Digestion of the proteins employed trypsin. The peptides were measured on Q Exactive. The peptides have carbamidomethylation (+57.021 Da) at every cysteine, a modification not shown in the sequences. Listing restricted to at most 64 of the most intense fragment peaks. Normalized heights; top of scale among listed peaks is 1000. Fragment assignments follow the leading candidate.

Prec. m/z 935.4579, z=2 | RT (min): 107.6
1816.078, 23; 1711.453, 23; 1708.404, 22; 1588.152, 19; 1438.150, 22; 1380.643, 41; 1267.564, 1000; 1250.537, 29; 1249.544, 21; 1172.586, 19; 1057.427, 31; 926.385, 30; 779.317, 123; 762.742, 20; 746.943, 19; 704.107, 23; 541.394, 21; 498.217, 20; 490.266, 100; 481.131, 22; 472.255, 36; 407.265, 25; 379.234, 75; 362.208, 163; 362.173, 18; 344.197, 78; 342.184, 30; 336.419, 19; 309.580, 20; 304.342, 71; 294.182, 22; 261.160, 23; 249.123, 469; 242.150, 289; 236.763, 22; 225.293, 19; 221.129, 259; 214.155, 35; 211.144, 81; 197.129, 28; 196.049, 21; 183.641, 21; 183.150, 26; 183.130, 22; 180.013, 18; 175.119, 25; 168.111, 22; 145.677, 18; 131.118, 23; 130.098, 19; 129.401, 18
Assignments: 175.119 y1; 183.150 internal IP-CO; 211.144 internal IP; 214.155 internal LQ-CO; 221.129 a2; 242.150 internal LQ; 249.123 b2; 261.160 internal FL; 342.184 internal PLM; 344.197 b3-H2O; 362.208 b3; 472.255 b4-H2O; 490.266 b4; 779.317 y6; 926.385 y7; 1057.427 y8; 1249.544 y10-H2O; 1250.537 y10-NH3; 1267.564 y10; 1380.643 y11
Suggested sequence: TFLQIPLMFPSMCER
Posterior probability: 99%
Modifications: only the fixed ones
Calculated mass: 1868.8987 Da
Mass error: +1.4 ppm
Backbone bonds with an ion: 8 of 14
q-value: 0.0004
Precursor neutral mass: 1868.901 Da